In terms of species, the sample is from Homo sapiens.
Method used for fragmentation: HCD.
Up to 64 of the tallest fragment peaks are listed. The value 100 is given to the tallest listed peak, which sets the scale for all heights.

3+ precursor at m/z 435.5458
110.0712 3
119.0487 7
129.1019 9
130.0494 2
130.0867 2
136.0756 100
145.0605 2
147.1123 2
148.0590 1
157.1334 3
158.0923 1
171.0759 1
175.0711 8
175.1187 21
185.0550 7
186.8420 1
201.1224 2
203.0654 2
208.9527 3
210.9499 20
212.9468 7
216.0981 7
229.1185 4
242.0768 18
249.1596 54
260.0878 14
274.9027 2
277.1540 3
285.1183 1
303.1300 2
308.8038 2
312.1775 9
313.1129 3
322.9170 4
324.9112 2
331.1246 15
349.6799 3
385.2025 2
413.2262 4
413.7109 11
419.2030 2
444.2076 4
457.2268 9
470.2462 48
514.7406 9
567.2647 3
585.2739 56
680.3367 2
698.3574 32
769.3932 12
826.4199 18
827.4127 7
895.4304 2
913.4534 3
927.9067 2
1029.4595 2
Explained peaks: 175.1187 (y1), 312.1775 (y2), 413.2262 (y3), 470.2462 (y4), 585.2739 (y5), 698.3574 (y6), 349.6799 (y6^2), 769.3932 (y7), 385.2025 (y7^2), 826.4199 (y8), 413.7109 (y8^2), 913.4534 (y9), 457.2268 (y9^2), 514.7406 (y10^2), 277.1540 (b2), 158.0923 (y1-NH3), 567.2647 (y5-H2O), 895.4304 (y9-H2O), 249.1596 (a2), 145.0605 (int SG), 175.0711 (int DS-CO), 185.0550 (int DS-H2O), 201.1224 (int LD-CO), 203.0654 (int DS), 216.0981 (int SGA), 229.1185 (int LD), 242.0768 (int DSG-H2O), 260.0878 (int DSG), 331.1246 (int DSGA), 110.0712 (imm(H)), 136.0756 (imm(Y))
Best candidate: YLDSGALDGTHR
Match confidence: 0.99
Mods: none
Calculated mass: 1303.6157 Da
Protein match: CMP-N-acetylneuraminate-beta-galactosamide-alpha-2,3-sialyltransferase 2 (ST3GAL2, Q16842)
Residues: 36-47
Measured neutral mass: 1303.616 Da
Residues whose order the peaks leave open: Y1-L2